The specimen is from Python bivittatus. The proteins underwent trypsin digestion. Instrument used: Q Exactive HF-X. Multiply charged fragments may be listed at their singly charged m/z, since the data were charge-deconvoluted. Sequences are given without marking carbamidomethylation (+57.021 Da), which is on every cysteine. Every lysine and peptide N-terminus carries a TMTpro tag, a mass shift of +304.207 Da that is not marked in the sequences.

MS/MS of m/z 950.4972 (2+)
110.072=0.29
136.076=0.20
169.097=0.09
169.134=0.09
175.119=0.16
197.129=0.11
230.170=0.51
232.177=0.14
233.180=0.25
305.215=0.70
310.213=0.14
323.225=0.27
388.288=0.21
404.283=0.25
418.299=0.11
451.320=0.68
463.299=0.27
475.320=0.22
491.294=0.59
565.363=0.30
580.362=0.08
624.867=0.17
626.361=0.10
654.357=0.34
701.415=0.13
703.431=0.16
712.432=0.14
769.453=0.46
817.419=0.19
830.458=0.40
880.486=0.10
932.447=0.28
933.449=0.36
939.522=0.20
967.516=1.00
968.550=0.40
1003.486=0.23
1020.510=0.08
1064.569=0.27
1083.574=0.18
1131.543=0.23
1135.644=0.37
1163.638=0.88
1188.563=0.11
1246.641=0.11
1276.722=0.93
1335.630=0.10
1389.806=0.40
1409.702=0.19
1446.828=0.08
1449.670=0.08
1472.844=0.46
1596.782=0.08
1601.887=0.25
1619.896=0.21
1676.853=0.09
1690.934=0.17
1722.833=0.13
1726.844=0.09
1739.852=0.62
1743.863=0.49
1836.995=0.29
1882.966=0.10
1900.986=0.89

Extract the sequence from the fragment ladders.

The precursor ion at m/z 950.4972 carries charge 2+, so its neutral mass is 1898.980 Da.

Take water plus a proton (19.018) as the start and read the y series from the C-terminus:
y1 451.320: +432.302 = K(+304.21)
y2 565.363: +114.043 = N
y3 712.432: +147.069 = F
y4 769.453: +57.021 = G
y6 968.550: +199.097 = possibly A + Q
y7 1083.574: +115.024 = maybe D
y8 1246.641: +163.067 = Y
y9 1409.702: +163.061 = Y
Subtract the last y ion from the whole peptide (MH+): 490.29 = W with the terminal +304.21

Beginning at a proton (1.007), read the b ions from the N-terminus:
b1 491.294: +490.287 = W with the terminal +304.21
b2 654.357: +163.063 = Y
b3 817.419: +163.062 = Y
b4 932.447: +115.028 = maybe D
b5 1003.486: +71.039 = A
b6 1131.543: +128.057 = Q
b7 1188.563: +57.020 = G
b8 1335.630: +147.067 = F
b9 1449.670: +114.040 = N
End of the b ladder to MH+ - H2O: 432.31 = K(+304.21)

Partial sequence: WYY{115.028}AQGFNK.

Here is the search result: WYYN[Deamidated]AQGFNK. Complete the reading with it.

- N[Deamidated]: calculated 115.027, observed 115.028
Peptide mass: 1898.981 Da (calculated).

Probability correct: 99%
Peak labels: 136.076 (imm Y), 305.215 (cleaved tag), 451.320 (y1+), 463.299 (a1+), 491.294 (b1+), 565.363 (y2+), 626.361 (a2+), 654.357 (b2+), 712.432 (y3+), 769.453 (y4+), 817.419 (b3+), 880.486 (y5-NH3+), 932.447 (b4+), 968.550 (y6+), 1003.486 (b5+), 1083.574 (y7+), 1131.543 (b6+), 1188.563 (b7+), 1246.641 (y8+), 1335.630 (b8+), 1409.702 (y9+), 1449.670 (b9+)